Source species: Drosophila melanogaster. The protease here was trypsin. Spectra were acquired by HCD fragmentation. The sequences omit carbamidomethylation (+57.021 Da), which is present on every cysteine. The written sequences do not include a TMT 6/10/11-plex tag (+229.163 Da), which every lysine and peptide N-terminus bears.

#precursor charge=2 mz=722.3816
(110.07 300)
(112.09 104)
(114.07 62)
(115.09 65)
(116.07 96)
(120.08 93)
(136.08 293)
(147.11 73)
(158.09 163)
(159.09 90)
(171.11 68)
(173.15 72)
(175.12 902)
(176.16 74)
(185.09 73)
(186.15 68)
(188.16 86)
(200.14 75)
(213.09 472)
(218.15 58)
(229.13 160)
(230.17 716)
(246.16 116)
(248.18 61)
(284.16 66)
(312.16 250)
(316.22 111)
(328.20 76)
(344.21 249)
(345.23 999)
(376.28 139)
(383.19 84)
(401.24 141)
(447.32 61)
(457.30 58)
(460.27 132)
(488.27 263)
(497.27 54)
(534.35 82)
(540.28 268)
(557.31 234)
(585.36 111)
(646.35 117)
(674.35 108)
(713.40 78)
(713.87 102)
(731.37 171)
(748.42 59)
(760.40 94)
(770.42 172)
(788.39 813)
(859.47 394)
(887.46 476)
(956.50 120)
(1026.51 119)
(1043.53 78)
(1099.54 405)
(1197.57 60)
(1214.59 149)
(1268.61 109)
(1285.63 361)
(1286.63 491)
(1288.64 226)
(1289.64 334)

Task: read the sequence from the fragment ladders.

Precursor at m/z 722.3816 and 2+, hence neutral mass 1442.749 Da.

y series (read from the C-terminus; start 19.018, water plus a proton):
y1 175.12: +156.10 = R
y2 246.16: +71.04 = A
y3 345.23: +99.07 = V
y5 557.31: +212.08 = a gap consistent with D + P
y? 713.40: +156.09 = a gap consistent with R, or G + V
y? 770.42: +57.02 = G
y? 956.50: +186.08 = W
y? 1043.53: +87.03 = S
Final y -> MH+: 400.23 = a gap consistent with G + N, after taking off the terminal +229.16

b ladder, read from the N-terminal end, beginning with a proton (1.007):
b1 344.21: +343.20 = N with the terminal +229.16
b2 401.24: +57.03 = G
b3 488.27: +87.03 = S
b4 674.35: +186.08 = W
b5 731.37: +57.02 = G
b6 788.39: +57.02 = G
b7 887.46: +99.07 = V
b9 1099.54: +212.08 = a gap consistent with D + P
Delta (MH+ - H2O - last b): 326.21 = a gap, left open

So far the sequence reads NGSWGGV[212.08 Da]VAR, with masses in place of the unread parts.

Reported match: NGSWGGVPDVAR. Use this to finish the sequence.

212.08 = PD (calculated 212.080)
The peptide's calculated mass is 1442.747 Da.

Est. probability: 0.99
Assigned peaks:
175.12 → y1
246.16 → y2
345.23 → y3
557.31 → y5
713.40 → y7
770.42 → y8
956.50 → y9
1043.53 → y10
344.21 → b1
401.24 → b2
488.27 → b3
674.35 → b4
731.37 → b5
788.39 → b6
887.46 → b7
1099.54 → b9
158.09 → y1-17
229.13 → y2-17
328.20 → y3-17
540.28 → y5-17
1026.51 → y10-17
316.22 → a1
460.27 → a3
646.35 → a4
760.40 → a6
859.47 → a7
713.87 → precursor-17^2
171.11 → internal VA
185.09 → internal PD-28
213.09 → internal PD
312.16 → internal VPD
383.19 → internal PDVA
112.09 → R-17 immonium
159.09 → W immonium
230.17 → tag ion